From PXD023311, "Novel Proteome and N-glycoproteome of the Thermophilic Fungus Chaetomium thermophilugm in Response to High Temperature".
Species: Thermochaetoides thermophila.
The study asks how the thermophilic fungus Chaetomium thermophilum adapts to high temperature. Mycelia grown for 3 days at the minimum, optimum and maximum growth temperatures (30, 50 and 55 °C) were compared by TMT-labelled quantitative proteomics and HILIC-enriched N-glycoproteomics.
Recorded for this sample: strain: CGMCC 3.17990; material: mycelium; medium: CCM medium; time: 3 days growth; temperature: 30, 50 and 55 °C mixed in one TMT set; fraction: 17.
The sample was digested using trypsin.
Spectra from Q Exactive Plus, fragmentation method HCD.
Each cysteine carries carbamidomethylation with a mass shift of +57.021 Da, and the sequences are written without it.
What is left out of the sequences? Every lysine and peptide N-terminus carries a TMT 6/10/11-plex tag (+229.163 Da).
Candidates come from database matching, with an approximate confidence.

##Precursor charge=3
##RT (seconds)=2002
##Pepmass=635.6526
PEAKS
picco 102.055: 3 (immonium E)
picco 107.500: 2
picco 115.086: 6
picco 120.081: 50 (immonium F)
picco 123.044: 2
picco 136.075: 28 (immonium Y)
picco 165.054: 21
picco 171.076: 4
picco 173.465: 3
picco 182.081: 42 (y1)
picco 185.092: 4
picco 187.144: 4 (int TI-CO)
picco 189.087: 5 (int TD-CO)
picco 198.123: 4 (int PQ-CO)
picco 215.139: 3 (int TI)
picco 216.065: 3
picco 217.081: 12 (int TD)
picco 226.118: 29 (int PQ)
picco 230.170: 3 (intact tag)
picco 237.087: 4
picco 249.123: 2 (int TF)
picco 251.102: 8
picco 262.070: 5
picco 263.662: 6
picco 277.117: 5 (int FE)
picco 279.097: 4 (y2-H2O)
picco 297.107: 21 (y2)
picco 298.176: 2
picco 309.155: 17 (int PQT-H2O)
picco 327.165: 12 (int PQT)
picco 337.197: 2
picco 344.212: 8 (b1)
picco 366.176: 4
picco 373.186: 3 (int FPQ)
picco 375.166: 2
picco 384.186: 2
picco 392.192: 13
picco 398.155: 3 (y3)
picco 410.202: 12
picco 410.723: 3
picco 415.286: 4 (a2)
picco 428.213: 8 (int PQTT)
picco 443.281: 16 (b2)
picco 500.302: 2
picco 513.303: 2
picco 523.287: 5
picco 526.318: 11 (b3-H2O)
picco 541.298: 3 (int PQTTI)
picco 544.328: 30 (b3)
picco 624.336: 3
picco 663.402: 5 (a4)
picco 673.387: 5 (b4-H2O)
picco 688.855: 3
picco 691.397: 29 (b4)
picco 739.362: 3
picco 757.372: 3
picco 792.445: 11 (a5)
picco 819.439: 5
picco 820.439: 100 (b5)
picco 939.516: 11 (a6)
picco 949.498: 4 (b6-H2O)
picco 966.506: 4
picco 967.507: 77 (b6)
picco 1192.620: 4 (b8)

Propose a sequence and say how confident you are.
{"NVTFEFPQTTITDY": 0.99}

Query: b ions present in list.
b1, b2, b3, b4, b5, b6 and b8.

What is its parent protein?
40S ribosomal protein S7 (CTHT_0021240, G0S8C4, Chaetomium thermophilum), residues 190 to 203.